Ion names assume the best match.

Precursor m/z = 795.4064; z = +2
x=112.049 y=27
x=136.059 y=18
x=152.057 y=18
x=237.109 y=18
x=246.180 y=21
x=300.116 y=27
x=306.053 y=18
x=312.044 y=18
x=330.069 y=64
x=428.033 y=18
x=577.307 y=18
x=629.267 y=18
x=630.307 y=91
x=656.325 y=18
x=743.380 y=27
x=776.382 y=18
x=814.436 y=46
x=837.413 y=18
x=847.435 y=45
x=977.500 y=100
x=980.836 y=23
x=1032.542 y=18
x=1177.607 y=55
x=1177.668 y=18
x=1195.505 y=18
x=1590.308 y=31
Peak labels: 246.180 (y2+ +VK); 630.307 (y6+); 743.380 (y7+ +I); 814.436 (y8+ +A); 977.500 (y9+ +Y); 1177.607 (y11+ +SL); 300.116 (b3+ +DPS); 776.382 (b7+); 847.435 (b8+ +A)
Hits:
- DPSLSLYAIPDGDVK [0.99]
Modifications: none; Calculated mass: 1588.7985 Da; Error: -0.1 ppm; Protein: Catalase HPII (katE, P21179); Species: Escherichia coli; Measured neutral mass: 1588.798 Da; Order not shown by the fragments: D1-S3, S5-L6, P10-D13, V14-K15

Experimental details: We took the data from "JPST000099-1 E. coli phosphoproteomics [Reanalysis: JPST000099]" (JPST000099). organism=Escherichia coli. Sample details: extract: phosphopeptide enrichment. Proteins were subjected to digestion with trypsin. Instrument = TripleTOF 5600.